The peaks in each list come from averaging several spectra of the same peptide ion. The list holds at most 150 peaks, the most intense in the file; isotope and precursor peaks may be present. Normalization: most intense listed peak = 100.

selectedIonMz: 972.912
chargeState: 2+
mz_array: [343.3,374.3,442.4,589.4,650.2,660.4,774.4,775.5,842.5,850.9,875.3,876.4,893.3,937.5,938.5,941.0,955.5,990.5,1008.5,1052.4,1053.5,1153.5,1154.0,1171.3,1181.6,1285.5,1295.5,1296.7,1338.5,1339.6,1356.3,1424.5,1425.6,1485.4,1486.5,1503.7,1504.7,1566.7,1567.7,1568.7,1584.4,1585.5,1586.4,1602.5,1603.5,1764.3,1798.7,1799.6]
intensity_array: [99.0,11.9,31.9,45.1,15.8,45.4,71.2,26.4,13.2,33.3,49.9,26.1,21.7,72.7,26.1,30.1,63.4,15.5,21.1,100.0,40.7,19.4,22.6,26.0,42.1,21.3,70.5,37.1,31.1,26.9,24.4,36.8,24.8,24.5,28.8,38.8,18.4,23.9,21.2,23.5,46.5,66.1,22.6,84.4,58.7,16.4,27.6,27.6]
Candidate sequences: {"EDFEENEDYNAM(ox)VPVK": "99%"}
Matched intensity: 73%
Peak assignments:
- y3, 343.3
- b3-H2O, 374.3
- y4, 442.4
- y5, 589.4
- b5, 650.2
- y6, 660.4
- y7, 774.4
- y7 isotope, 775.5
- y14^2+, 850.9
- b7-H2O, 875.3
- b7, 893.3
- y8, 937.5
- y8 isotope, 938.5
- b8, 1008.5
- y9, 1052.4
- y9 isotope, 1053.5
- b9-H2O, 1153.5
- b9, 1171.3
- y10, 1181.6
- b10, 1285.5
- y11, 1295.5
- y11 isotope, 1296.7
- b11-H2O, 1338.5
- b11-H2O isotope, 1339.6
- y12, 1424.5
- y12 isotope, 1425.6
- b12-H2O, 1485.4
- b12-NH3, 1486.5
- b13, 1602.5
- b13 isotope, 1603.5
- b15, 1798.7
- b15 isotope, 1799.6

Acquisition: Sample source (organism): Schizosaccharomyces pombe. Precursor fragmentation: CID. Expect fragment mass errors of up to 0.5 m/z.